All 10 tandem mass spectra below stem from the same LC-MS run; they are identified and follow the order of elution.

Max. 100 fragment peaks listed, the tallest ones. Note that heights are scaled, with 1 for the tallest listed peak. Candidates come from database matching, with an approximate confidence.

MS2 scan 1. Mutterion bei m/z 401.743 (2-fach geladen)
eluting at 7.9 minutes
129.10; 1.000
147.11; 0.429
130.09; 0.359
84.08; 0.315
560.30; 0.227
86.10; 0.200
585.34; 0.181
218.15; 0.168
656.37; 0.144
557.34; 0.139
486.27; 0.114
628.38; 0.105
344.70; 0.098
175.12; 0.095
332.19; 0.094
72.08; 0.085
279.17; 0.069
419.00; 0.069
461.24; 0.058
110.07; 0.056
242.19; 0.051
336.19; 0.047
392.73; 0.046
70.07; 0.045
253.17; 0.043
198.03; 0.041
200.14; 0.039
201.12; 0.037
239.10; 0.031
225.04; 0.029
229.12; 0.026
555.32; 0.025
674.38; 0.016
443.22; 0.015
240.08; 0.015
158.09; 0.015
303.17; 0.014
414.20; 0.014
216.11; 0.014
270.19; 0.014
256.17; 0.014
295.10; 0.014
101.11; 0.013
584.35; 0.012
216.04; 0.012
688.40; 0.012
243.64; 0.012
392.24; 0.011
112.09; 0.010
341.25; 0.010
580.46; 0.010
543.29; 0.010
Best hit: LRESVAK
Assignment confidence: 95%
Theoretical neutral mass: 801.4709 Da | Protein: ATPase involved in DNA repair (FRAAL0957, Q0RS42) | Position in protein: 390-396 | Precursor neutral mass: 801.471 Da
Assignments:
129.10 y1-H2O+
147.11 y1+
130.09 y1-NH3+
84.08 K-NH3 immonium
86.10 L/I immonium
585.34 b5+
218.15 y2+
656.37 b6+
557.34 a5+
486.27 b4+
628.38 a6+
72.08 V immonium
253.17 b2-NH3+
200.14 y2-H2O+
201.12 y2-NH3+
270.19 b2+
101.11 K immonium
243.64 b4++
112.09 R-NH3 immonium
Another precursor seems to contribute: LKVEGQK [z=2] - b2+ 242.19, y3+ 332.19, b3+ 341.25, y4+ 461.24, y5+ 560.30, y6+ 688.40

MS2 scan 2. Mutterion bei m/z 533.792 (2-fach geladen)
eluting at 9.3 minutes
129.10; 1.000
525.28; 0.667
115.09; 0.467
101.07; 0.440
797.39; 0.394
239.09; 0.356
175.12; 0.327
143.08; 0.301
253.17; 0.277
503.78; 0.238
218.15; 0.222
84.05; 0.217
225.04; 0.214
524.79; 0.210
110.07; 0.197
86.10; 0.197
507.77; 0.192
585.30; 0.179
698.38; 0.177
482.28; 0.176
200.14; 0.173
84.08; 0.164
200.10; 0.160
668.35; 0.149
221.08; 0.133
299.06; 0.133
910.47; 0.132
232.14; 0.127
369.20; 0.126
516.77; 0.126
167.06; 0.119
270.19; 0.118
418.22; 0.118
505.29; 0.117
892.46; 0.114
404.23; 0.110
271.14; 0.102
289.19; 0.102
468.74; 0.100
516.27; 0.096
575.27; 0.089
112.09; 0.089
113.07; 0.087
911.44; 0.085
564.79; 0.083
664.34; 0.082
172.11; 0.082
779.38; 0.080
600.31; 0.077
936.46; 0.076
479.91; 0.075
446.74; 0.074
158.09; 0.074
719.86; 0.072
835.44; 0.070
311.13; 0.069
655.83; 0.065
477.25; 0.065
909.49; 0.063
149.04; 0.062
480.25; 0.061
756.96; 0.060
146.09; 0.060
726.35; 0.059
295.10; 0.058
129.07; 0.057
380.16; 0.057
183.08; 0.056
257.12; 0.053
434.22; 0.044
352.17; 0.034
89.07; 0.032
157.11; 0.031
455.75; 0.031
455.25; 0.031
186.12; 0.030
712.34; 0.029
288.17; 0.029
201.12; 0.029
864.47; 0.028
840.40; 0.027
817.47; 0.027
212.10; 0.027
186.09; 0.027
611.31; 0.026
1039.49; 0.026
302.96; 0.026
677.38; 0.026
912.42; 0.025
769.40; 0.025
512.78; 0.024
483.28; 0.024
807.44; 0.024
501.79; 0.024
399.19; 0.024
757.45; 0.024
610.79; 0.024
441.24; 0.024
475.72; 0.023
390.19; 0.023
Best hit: LREGELHGR
Assignment confidence: 99%
Theoretical neutral mass: 1065.5679 Da | Protein: Glycosyl transferase (FRAAL1901, Q0RPI0) | Position in protein: 147-155 | Precursor neutral mass: 1065.569 Da
Assignments:
525.28 parent-NH3++
797.39 y7+
175.12 y1+
253.17 b2-NH3+
84.05 E-H2O immonium
524.79 parent-H2O++
110.07 H immonium
86.10 L/I immonium
585.30 b5+
698.38 b6+
482.28 y4+
668.35 y6+
232.14 y2+
369.20 y3+
270.19 b2+
418.22 b7++
892.46 b8+
468.74 y8-NH3++
112.09 R-NH3 immonium
779.38 y7-H2O+
936.46 y8-NH3+
446.74 b8++
158.09 y1-NH3+
835.44 b7+
477.25 y8++
352.17 y3-NH3+
157.11 y1-H2O+
864.47 a8+
807.44 a7+
390.19 y7-H2O++

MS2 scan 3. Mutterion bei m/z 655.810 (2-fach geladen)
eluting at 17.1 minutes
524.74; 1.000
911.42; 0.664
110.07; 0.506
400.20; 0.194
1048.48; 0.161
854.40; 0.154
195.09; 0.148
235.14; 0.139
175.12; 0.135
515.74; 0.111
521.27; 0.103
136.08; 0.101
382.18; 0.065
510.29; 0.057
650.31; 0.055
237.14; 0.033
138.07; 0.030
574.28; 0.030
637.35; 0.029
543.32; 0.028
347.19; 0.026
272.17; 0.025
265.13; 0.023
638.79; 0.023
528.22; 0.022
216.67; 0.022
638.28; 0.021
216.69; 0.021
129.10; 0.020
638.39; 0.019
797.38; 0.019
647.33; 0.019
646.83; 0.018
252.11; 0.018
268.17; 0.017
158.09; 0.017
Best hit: YVHGGFEGTSTR
Assignment confidence: 99%
Theoretical neutral mass: 1309.6051 Da | Protein: PKD domain-containing protein (FRAAL3354, Q0RKG0) | Position in protein: 18-29 | Precursor neutral mass: 1309.605 Da
Assignments:
524.74 y10++
911.42 y9+
110.07 H immonium
400.20 b3+
1048.48 y10+
854.40 y8+
195.09 int. HG
235.14 a2+
175.12 y1+
515.74 y10-H2O++
521.27 y5+
136.08 Y immonium
382.18 b3-H2O+
650.31 y6+
237.14 int. VH
574.28 y11++
797.38 y7+
252.11 int. HGG
158.09 y1-NH3+

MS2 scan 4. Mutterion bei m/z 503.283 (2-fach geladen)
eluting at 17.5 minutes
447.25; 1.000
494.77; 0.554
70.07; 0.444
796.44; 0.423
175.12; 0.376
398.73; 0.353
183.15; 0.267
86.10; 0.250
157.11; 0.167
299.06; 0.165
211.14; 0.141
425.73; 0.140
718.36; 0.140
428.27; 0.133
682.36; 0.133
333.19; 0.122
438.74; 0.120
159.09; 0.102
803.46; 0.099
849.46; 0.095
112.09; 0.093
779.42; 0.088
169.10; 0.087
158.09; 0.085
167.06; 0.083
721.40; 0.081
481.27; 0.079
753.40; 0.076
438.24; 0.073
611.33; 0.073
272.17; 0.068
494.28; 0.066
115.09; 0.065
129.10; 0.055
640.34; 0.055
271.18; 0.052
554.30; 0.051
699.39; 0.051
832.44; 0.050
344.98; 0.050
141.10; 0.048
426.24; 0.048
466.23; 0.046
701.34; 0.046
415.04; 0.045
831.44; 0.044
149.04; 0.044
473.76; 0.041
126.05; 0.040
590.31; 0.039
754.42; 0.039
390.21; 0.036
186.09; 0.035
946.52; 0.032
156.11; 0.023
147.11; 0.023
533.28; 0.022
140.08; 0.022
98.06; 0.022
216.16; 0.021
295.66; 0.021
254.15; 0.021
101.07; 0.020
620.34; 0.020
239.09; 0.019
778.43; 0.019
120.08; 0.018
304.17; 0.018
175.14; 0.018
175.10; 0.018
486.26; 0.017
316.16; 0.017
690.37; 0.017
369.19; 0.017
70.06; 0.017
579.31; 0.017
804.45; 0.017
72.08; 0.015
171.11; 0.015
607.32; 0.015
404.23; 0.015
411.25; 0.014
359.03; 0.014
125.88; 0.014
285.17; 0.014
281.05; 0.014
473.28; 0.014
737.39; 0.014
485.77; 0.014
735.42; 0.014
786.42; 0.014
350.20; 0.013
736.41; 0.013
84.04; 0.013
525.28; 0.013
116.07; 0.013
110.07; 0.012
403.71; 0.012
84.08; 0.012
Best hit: RQTFGQIR
Assignment confidence: 99%
Theoretical neutral mass: 1004.5516 Da | Protein: Tellurium resistance protein (FRAAL5064, Q0RFN7) | Position in protein: 122-129 | Precursor neutral mass: 1004.551 Da
Assignments:
494.77 parent-NH3++
175.12 y1+
86.10 L/I immonium
157.11 y1-H2O+
718.36 b6+
803.46 a7+
849.46 y7+
112.09 R-NH3 immonium
158.09 y1-NH3+
721.40 y6+
494.28 parent-H2O++
271.18 y2-NH3+
832.44 y7-NH3+
701.34 b6-NH3+
831.44 b7+
590.31 b5+
533.28 b4+
295.66 b5++
101.07 Q immonium
620.34 y5+
120.08 F immonium
690.37 a6+
369.19 b3-NH3+
285.17 b2+
473.28 y4+
84.04 Q-NH3 immonium
Another precursor seems to contribute: LPPGVDRPR [z=2] - b2+ 211.14, y2+ 272.17, y3+ 428.27, b6+ 579.31, y6+ 699.39, b7+ 735.42, y7+ 796.44

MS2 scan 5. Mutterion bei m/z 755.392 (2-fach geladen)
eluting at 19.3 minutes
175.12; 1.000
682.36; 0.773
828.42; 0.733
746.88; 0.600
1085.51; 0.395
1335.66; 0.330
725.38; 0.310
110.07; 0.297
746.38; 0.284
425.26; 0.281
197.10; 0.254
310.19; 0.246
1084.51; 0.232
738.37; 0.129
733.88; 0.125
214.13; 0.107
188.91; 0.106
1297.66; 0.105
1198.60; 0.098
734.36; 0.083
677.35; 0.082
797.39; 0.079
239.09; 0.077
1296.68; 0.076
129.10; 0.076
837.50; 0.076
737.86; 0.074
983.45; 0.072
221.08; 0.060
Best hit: GRLVTGEDGAELHR
Assignment confidence: 99%
Theoretical neutral mass: 1508.7696 Da | Protein: MoaD-like protein (Molybdopterin (MPT) synthase, small subunit chlorate resistance) (FRAAL1499, Q0RQL9) | Position in protein: 44-57 | Precursor neutral mass: 1508.769 Da
Assignments:
175.12 y1+
682.36 y6+
828.42 b8+
746.88 parent-NH3++
1085.51 b11+
1335.66 b13+
110.07 H immonium
746.38 parent-H2O++
425.26 y3+
197.10 b2-NH3+
310.19 b3-NH3+
1084.51 y10+
214.13 b2+
1198.60 b12+
797.39 y7+
983.45 y9+

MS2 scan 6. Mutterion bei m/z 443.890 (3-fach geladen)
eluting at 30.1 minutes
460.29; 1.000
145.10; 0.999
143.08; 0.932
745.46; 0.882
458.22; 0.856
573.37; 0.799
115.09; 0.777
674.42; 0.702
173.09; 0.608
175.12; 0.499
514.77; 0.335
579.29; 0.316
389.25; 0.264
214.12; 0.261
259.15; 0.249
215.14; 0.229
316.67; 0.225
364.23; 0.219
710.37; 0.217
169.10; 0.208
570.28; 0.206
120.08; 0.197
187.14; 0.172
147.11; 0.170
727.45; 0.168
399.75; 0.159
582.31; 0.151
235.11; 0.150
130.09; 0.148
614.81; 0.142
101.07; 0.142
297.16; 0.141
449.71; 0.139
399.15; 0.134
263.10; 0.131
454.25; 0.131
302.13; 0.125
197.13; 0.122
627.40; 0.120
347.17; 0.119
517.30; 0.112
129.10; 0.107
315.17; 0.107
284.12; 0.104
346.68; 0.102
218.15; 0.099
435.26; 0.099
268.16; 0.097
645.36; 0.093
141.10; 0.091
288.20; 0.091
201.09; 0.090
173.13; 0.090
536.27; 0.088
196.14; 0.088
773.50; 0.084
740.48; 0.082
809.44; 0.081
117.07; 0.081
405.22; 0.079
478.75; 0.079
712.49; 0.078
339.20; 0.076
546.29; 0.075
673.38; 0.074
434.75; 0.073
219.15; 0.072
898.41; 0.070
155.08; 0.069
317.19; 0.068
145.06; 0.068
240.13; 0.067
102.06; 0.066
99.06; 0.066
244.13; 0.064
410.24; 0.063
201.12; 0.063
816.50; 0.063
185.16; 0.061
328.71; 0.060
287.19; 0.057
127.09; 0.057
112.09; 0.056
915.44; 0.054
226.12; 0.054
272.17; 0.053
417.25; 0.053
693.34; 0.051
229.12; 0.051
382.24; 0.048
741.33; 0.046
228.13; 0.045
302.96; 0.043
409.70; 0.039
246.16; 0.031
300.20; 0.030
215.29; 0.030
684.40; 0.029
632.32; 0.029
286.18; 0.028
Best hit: TAELPADDWRR
Assignment confidence: 99%
Theoretical neutral mass: 1328.6473 Da | Protein: Aldo/keto reductase (FRAAL0602, Q0RT27) | Position in protein: 219-229 | Precursor neutral mass: 1328.648 Da
Assignments:
145.10 a2+
458.22 y7++
173.09 b2+
175.12 y1+
514.77 y8++
579.29 y9++
259.15 y3++
316.67 y4++
570.28 y9-H2O++
614.81 y10++
449.71 y7-NH3++
399.15 int. PADD
302.13 b3+
517.30 y3+
284.12 b3-H2O+
898.41 y7-NH3+
155.08 b2-H2O+
102.06 E immonium
112.09 R-NH3 immonium
915.44 y7+
741.33 int. PADDWR
409.70 y6++
632.32 y4+

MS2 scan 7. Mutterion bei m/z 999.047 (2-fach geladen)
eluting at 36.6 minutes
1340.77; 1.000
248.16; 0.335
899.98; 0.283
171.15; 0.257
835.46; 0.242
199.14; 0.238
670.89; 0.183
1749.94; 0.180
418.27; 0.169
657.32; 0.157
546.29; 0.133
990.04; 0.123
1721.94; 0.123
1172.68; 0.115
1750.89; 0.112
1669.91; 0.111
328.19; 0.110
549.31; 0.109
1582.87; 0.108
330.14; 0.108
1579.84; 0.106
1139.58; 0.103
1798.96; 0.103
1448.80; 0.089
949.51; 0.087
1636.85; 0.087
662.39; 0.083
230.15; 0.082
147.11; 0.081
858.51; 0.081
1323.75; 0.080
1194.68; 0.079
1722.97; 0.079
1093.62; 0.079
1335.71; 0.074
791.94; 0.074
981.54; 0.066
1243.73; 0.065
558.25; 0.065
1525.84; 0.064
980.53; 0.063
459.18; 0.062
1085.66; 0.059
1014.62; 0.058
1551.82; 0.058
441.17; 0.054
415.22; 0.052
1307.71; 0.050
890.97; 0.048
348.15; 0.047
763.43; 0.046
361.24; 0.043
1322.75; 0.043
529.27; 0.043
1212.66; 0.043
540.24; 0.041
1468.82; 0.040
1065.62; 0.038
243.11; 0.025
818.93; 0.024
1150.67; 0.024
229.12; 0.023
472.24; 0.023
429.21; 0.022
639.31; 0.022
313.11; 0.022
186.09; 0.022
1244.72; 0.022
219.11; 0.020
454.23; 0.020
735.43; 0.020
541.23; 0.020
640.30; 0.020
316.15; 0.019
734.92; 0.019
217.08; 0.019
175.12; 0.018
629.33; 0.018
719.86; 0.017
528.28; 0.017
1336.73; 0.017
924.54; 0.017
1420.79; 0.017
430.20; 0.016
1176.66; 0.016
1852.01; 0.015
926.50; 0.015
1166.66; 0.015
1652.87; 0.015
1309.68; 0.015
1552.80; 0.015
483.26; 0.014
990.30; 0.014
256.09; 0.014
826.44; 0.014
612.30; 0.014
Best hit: VVESGGQPASARPVLMGITK
Assignment confidence: 99%
Theoretical neutral mass: 1996.0775 Da | Protein: DNA-directed RNA polymerase subunit beta' (rpoC, Q0RRS9) | Position in protein: 1168-1187 | Precursor neutral mass: 1996.079 Da
Assignments:
1340.77 y13+
248.16 y2+
899.98 y18++
171.15 a2+
835.46 y17++
199.14 b2+
670.89 y13++
1749.94 b18+
418.27 y4+
657.32 b7+
990.04 parent-H2O++
1721.94 a18+
1172.68 y11+
1669.91 y17+
328.19 b3+
549.31 y5+
1582.87 y16+
330.14 int. SGGQ
1579.84 b16+
1139.58 b12+
1798.96 y18+
1448.80 b15+
949.51 y19++
1636.85 b17+
662.39 y6+
230.15 y2-H2O+
147.11 y1+
858.51 y8+
1323.75 y13-NH3+
1335.71 b14+
791.94 y16++
1243.73 y12+
1525.84 y15+
1085.66 y10+
1014.62 y9+
415.22 b4+
1307.71 a14+
890.97 y18-H2O++
763.43 y15++
361.24 y3+
1322.75 y13-H2O+
529.27 b6+
1468.82 y14+
243.11 int. GGQ
818.93 b17++
229.12 int. VE
472.24 b5+
639.31 b7-H2O+
186.09 int. GQ
454.23 b5-H2O+
735.43 y14++ 13C
640.30 b7-NH3+
316.15 int. VES
734.92 y14++
217.08 int. ES
629.33 a7+
1420.79 a15+
1652.87 y17-NH3+
826.44 y17-H2O++

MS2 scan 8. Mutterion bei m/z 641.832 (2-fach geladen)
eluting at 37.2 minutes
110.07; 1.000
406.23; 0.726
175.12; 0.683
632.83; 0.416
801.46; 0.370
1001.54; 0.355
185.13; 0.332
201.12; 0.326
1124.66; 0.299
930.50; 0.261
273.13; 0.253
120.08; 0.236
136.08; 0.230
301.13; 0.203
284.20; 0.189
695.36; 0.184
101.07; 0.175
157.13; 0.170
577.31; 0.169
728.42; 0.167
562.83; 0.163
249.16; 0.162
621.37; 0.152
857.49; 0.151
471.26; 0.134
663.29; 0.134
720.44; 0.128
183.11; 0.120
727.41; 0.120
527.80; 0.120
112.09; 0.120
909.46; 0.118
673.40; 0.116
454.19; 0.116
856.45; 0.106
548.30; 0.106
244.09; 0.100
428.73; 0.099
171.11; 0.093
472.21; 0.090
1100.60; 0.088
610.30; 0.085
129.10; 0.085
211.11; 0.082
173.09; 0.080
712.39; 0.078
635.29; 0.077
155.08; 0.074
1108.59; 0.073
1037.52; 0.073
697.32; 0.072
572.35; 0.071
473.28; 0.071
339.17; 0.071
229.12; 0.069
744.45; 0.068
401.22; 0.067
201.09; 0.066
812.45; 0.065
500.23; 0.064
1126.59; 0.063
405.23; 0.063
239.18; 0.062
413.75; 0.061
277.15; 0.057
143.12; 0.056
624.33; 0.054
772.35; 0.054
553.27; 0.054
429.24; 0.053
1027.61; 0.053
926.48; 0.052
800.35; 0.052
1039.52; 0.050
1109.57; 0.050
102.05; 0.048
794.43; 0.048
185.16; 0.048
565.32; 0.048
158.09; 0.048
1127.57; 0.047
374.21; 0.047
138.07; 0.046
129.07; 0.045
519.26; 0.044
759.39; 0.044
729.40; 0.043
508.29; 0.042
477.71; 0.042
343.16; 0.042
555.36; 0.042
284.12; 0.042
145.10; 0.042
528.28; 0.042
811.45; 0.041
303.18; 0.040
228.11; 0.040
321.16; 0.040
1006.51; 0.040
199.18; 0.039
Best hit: EVQDVFFSRR
Assignment confidence: 99%
Theoretical neutral mass: 1281.6466 Da | Protein: ATPase involved in DNA repair (FRAAL0957, Q0RS42) | Position in protein: 287-296 | Precursor neutral mass: 1281.649 Da
Assignments:
406.23 y6++
175.12 y1+
632.83 parent-H2O++
201.12 a2+
120.08 F immonium
695.36 y5-NH3+
101.07 Q immonium
577.31 y9++
112.09 R-NH3 immonium
909.46 y7-NH3+
454.19 b4-H2O+
548.30 y4-NH3+
211.11 b2-H2O+
712.39 y5+
1037.52 y8-NH3+
339.17 b3-H2O+
229.12 b2+
401.22 y3-NH3+
926.48 y7+
102.05 a1+
794.43 y6-NH3+
565.32 y4+
158.09 y1-NH3+
519.26 y8-NH3++
343.16 int. VQD
811.45 y6+

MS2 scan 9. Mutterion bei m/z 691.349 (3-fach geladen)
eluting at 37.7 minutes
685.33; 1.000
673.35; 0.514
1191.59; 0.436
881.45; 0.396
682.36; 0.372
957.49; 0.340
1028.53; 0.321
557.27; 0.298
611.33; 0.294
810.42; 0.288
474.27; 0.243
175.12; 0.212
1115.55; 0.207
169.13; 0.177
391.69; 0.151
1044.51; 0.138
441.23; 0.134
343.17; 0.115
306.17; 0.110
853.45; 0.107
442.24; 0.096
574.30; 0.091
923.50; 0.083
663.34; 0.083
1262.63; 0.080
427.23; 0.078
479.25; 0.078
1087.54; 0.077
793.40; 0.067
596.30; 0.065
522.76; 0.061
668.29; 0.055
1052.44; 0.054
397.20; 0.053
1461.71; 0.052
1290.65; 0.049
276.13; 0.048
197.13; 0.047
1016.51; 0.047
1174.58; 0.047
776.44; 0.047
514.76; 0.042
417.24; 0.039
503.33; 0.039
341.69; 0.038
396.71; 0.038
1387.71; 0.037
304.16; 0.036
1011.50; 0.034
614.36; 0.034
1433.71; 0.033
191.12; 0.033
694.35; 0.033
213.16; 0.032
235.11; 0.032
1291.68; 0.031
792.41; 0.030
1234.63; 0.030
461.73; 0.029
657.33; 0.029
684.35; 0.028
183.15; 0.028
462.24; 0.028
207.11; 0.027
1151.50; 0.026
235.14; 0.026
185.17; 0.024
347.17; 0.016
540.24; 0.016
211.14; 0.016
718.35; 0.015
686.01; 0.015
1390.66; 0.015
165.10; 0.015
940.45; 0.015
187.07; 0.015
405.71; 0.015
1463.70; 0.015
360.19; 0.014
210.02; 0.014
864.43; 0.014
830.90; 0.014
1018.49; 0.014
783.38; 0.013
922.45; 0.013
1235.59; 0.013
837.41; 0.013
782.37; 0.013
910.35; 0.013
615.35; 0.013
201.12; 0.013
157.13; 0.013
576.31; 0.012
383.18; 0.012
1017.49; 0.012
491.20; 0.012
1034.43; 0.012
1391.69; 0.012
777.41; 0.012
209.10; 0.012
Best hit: RLGDDQPVYAFQAHGLER
Assignment confidence: 99%
Theoretical neutral mass: 2071.0235 Da | Protein: Mixed type I polyketide synthase-non ribosomal peptide synthetase (FRAAL1880, Q0RPK1) | Position in protein: 689-706 | Precursor neutral mass: 2071.025 Da
Assignments:
685.33 b6+
1191.59 y10+
881.45 b8+
682.36 y6+
957.49 y8+
1028.53 y9+
557.27 b5+
611.33 y5+
810.42 y7+
474.27 y4+
175.12 y1+
1115.55 b10+
169.13 int. PV-CO
391.69 b7++
1044.51 b9+
441.23 b8++
343.17 b6++
306.17 y5++
853.45 a8+
442.24 b4+
479.25 y8++
793.40 y7-NH3+
596.30 y10++
522.76 b9++
668.29 b6-NH3+
397.20 y7-NH3++
1461.71 b13+
276.13 int. FQ
197.13 int. PV
1016.51 a9+
514.76 y9++
417.24 y3+
341.69 y6++
396.71 y7-H2O++
1387.71 y12+
304.16 y2+
1011.50 y9-NH3+
1433.71 a13+
694.35 y12++
235.11 int. YA
792.41 y7-H2O+
657.33 a6+
207.11 int. YA-CO
347.17 int. AFQ
540.24 b5-NH3+
1390.66 b12+
405.71 y7++
360.19 int. PVY
783.38 b7+ 13C
782.37 b7+
383.18 b7-NH3++
209.10 int. AH

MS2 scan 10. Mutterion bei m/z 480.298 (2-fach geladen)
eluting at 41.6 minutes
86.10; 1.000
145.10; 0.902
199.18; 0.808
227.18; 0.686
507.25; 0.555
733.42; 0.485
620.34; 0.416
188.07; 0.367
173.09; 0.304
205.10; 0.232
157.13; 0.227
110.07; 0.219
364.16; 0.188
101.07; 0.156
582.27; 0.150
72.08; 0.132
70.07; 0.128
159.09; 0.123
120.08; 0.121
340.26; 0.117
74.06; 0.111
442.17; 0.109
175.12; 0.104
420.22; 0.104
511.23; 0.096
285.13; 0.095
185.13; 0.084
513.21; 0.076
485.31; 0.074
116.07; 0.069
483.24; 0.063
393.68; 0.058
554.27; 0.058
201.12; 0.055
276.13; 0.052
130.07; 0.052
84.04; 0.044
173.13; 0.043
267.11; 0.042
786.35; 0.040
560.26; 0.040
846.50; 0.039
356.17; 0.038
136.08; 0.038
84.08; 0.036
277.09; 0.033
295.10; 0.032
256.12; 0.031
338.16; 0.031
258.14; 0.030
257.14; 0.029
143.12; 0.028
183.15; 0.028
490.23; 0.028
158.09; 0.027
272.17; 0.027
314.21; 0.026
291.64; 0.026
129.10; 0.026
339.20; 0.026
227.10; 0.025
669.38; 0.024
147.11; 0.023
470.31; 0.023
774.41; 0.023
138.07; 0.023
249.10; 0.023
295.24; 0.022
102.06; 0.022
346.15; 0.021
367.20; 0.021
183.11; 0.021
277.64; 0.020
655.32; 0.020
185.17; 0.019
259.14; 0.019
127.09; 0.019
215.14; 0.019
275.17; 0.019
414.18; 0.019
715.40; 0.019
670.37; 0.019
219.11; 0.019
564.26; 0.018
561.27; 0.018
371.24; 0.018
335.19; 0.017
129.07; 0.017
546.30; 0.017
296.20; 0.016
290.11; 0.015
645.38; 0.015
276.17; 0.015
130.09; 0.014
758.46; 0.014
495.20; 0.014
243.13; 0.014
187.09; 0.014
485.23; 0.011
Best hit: LLLISGSTR
Assignment confidence: 99%
Theoretical neutral mass: 958.5811 Da | Protein: NADPH-dependent FMN reductase (FRAAL5564, Q0REB3) | Position in protein: 9-17 | Precursor neutral mass: 958.581 Da
Assignments:
86.10 L/I immonium
199.18 a2+
227.18 b2+
507.25 y5+
733.42 y7+
620.34 y6+
340.26 b3+
74.06 T immonium
175.12 y1+
420.22 y4+
201.12 int. IS
173.13 int. IS-CO
846.50 y8+
258.14 int. ISG
490.23 y5-NH3+
158.09 y1-NH3+
314.21 int. LIS
183.11 int. IS-H2O
259.14 y2-NH3+
715.40 y7-H2O+
296.20 int. LIS-H2O
276.17 y2+

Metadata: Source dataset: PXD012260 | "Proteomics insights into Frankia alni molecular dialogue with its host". The sample was prepared from Frankia alni ACN14a. Recorded for this sample: strain: ACN14a. The peptides result from digestion with trypsin. Instrument for these spectra: Q Exactive.